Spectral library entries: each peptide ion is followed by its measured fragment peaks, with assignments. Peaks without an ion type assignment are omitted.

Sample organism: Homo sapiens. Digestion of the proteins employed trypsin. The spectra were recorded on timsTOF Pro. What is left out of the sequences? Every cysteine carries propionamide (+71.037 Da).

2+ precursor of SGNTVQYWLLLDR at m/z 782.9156
342.145 | 26 = b4-18; 360.150 | 20 = b4; 403.224 | 8 = y3; 441.212 | 49 = b5-18; 516.315 | 40 = y4
570.250 | 13 = b6-17; 629.399 | 38 = y5; 702.378 | 9 = y11-17^2+; 733.322 | 9 = b7-17; 750.349 | 11 = b7
774.397 | 19 = precursor-17^2+; 815.475 | 80 = y6; 978.540 | 56 = y7; 1089.571 | 18 = y8-17; 1106.598 | 100 = y8
1205.671 | 18 = y9
Conf.: 0.99

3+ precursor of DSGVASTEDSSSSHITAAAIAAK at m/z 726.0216
242.077 | 9 = b3-18; 260.090 | 11 = b3; 289.189 | 15 = y3; 331.162 | 17 = a4; 359.158 | 12 = b4
517.226 | 5 = b6; 615.387 | 8 = y7; 716.425 | 16 = y8; 821.409 | 13 = y17-18^2+; 829.514 | 10 = y9
864.930 | 9 = y18-18^2+; 966.571 | 13 = y10; 1314.699 | 25 = y14; 1540.752 | 14 = y16-18; 1558.770 | 14 = y16
1659.817 | 49 = y17; 1746.850 | 69 = y18; 1799.875 | 22 = y19-18; 1817.884 | 100 = y19; 1916.954 | 11 = y20
Conf.: 0.99

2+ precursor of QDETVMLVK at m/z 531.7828
344.202 | 14 = internal VML; 359.271 | 17 = y3; 456.181 | 22 = b4-18; 457.160 | 37 = b4-17; 490.305 | 100 = y4
522.775 | 86 = precursor-18^2+; 555.241 | 49 = b5-18; 556.229 | 32 = b5-17; 589.378 | 22 = y5; 686.277 | 71 = b6-18
690.422 | 50 = y6; 799.373 | 77 = b7-18; 819.462 | 40 = y7; 934.485 | 18 = y8
Conf.: 0.99